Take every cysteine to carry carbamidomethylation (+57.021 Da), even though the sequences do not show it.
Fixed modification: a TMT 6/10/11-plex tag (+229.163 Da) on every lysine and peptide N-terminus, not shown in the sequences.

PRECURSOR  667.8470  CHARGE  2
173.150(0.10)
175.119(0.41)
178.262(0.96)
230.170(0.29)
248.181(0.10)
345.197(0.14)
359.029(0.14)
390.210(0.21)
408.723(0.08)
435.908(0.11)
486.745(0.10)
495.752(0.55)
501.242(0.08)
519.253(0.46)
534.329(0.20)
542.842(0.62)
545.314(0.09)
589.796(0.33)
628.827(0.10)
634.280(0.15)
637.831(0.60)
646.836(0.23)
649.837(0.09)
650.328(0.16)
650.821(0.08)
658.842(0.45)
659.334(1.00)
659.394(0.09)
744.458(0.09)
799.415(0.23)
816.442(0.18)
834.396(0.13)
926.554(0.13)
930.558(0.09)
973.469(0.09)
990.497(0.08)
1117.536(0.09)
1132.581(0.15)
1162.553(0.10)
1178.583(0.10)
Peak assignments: 175.119 -> y1; 230.170 -> cleaved tag; 345.197 -> b1; 390.210 -> y3; 408.723 -> b5²⁺; 486.745 -> y8-H2O²⁺; 495.752 -> y8²⁺; 501.242 -> y4-H2O; 519.253 -> y4; 545.314 -> b3; 634.280 -> y5; 658.842 -> prec-H2O²⁺; 659.334 -> prec-NH3²⁺; 799.415 -> b5-NH3; 816.442 -> b5; 973.469 -> y8-NH3; 990.497 -> y8
Best candidate: DSLRDESQR [almost certain, 99%]
PTMs: only the fixed ones
Intensity explained: 49%
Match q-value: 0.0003
Precursor neutral mass: 1333.679 Da

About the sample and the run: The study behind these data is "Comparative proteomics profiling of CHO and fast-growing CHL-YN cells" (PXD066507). Sample source (organism): Cricetulus griseus. Experimental condition: tmt channels: CHO-K1-IgG cells, CHL-YN-IgG cells, lung tissue (triplicates); fraction: 12. Digestion of the proteins employed trypsin. These are HCD spectra acquired on Orbitrap Fusion Lumos.